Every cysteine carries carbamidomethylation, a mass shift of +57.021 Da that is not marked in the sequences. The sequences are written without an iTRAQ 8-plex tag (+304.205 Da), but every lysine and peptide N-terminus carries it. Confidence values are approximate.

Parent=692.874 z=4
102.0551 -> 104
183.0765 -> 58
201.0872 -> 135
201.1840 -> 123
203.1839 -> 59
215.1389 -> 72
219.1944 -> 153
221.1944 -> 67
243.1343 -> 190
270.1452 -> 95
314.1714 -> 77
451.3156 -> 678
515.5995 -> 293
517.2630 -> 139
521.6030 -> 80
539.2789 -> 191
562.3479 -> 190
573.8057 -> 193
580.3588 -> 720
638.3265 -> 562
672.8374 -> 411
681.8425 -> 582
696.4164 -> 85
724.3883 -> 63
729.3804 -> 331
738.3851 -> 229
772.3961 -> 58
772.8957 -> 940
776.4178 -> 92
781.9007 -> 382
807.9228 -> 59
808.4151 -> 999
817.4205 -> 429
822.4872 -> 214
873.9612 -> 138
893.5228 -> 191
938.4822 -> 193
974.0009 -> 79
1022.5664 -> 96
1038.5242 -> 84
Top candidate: RAEDQELESLSAIEAELEK, 0.99
Chemical formula: C104[13C]14H198N30[15N]2O43; Explained intensity: 87%; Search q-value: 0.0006; Protein match: Chromogranin-A (Chga, P10354); Location: 437-455
Annotation: 102.0551 imm(E) | 183.0765 AE-H2O internal | 201.0872 AE internal | 215.1389 EL-CO internal | 243.1343 EL internal | 314.1714 AIE internal | 451.3156 y1 | 517.2630 b6++ | 562.3479 y2-H2O | 573.8057 b7++ | 580.3588 y2 | 638.3265 b8++ | 672.8374 b9-H2O++ | 681.8425 b9++ | 729.3804 b10-H2O++ | 738.3851 b10++ | 772.8957 b11-H2O++ | 776.4178 b4 | 781.9007 b11++ | 808.4151 b12-H2O++ | 817.4205 b12++ | 822.4872 y4 | 873.9612 b13++ | 893.5228 y5 | 938.4822 b14++ | 974.0009 b15++ | 1022.5664 y6 | 1038.5242 b16++

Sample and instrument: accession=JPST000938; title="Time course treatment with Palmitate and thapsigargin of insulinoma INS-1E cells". Organism(s): Rattus rattus. Experimental condition: material: INS-1E insulinoma cells; strain: INS-1E. Peptides were generated by digestion with trypsin. Instrument: LTQ Orbitrap Velos, HCD.